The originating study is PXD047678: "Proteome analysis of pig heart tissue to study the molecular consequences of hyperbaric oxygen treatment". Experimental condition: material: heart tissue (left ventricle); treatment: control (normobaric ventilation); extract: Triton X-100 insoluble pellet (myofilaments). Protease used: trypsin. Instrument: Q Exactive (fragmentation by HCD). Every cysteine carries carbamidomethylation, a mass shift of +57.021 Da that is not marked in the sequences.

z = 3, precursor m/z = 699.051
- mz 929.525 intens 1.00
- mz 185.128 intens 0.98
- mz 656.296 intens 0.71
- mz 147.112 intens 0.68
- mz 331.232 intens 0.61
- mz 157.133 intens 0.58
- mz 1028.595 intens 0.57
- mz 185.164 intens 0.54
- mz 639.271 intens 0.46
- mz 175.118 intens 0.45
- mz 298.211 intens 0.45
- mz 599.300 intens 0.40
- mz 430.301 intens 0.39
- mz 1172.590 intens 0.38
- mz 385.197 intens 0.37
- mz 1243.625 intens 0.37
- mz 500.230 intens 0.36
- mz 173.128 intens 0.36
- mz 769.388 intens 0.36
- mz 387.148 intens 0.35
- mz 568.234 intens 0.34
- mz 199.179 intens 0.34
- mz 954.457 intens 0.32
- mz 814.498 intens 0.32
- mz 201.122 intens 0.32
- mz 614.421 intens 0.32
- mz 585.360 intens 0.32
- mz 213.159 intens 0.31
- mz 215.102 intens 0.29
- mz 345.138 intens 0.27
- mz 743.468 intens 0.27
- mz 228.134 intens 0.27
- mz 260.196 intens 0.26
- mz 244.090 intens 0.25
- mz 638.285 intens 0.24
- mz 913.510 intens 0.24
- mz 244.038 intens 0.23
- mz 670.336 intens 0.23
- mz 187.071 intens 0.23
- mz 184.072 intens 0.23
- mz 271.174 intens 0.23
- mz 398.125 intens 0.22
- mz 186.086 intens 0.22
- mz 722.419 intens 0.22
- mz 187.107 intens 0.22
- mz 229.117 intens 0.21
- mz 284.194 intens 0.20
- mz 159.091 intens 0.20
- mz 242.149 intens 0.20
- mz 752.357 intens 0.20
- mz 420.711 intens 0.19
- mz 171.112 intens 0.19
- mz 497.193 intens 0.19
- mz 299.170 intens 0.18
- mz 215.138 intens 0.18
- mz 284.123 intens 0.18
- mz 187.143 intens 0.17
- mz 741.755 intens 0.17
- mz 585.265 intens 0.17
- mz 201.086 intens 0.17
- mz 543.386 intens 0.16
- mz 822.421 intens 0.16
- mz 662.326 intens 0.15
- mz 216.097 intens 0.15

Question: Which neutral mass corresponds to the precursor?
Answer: It comes to 2094.131 Da, via (m/z − 1.00728) × 3.

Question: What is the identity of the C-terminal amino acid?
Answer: Lysine (K).

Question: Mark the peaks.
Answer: 147.112 -> y1; 186.086 -> b2; 228.134 -> internal-GGL; 242.149 -> internal-VAA; 260.196 -> y2; 284.194 -> internal-ALV; 299.170 -> internal-IAGG; 331.232 -> y3; 387.148 -> internal-DAEA; 398.125 -> b4-NH3; 430.301 -> y4; 497.193 -> b5-NH3; 543.386 -> y5; 568.234 -> b6-NH3; 585.265 -> b6; 614.421 -> y6; 638.285 -> b7-H2O; 639.271 -> b7-NH3; 656.296 -> b7; 743.468 -> y7; 752.357 -> b8-NH3; 769.388 -> b8; 814.498 -> y8; 929.525 -> y9; 954.457 -> b11; 1028.595 -> y10

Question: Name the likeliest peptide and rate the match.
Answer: QGNDVAAIAGGLVDAEALVALK
Conf.: high

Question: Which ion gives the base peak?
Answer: The peak at m/z 929.525 is assigned to y9, which represents the last 9 residues (DAEALVALK), charge 1+.

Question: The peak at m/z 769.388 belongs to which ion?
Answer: m/z 769.388 is b8: the first 8 residues (QGNDVAAI), charge 1+.

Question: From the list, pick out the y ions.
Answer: y1, y2, y3, y4, y5, y6, y7, y8, y9 and y10.

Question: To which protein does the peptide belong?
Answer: NADH-ubiquinone oxidoreductase 75 kDa subunit, mitochondrial (NDUFS1, A0A8D1AAL8), residues 356 to 377; the same sequence is also encoded elsewhere (other genes: 2).